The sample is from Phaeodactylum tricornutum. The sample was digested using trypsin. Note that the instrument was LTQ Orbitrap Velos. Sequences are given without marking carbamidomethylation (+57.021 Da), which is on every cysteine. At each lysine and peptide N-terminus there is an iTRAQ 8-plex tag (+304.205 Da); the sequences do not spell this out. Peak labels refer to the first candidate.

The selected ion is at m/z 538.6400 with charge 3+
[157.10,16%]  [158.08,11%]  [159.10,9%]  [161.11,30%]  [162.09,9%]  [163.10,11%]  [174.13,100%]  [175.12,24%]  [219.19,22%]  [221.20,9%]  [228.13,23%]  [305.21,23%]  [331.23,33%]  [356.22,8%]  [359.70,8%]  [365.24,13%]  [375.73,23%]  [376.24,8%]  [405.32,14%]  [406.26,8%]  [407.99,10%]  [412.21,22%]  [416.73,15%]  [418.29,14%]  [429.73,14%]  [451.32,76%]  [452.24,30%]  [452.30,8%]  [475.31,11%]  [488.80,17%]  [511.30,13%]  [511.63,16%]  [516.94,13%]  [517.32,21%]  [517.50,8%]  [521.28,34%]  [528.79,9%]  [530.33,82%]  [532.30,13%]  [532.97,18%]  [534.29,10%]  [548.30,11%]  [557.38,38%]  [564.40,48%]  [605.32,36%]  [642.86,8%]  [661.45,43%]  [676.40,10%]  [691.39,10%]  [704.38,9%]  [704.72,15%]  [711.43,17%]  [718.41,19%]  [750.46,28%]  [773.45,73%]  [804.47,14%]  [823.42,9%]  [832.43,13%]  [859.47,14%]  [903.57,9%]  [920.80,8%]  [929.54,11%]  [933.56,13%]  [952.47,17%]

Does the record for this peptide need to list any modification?
Yes, report oxidation on M7.

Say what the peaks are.
ion	m/z
cleaved tag	305.21
y3(2+)	356.22
y1	451.32
parent-NH3(3+)	532.97
y2	564.40
b3	605.32
y3	711.43
b4	718.41

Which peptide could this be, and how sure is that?
DANLNAM(ox)LK, probability 0.99

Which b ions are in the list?
b3 and b4.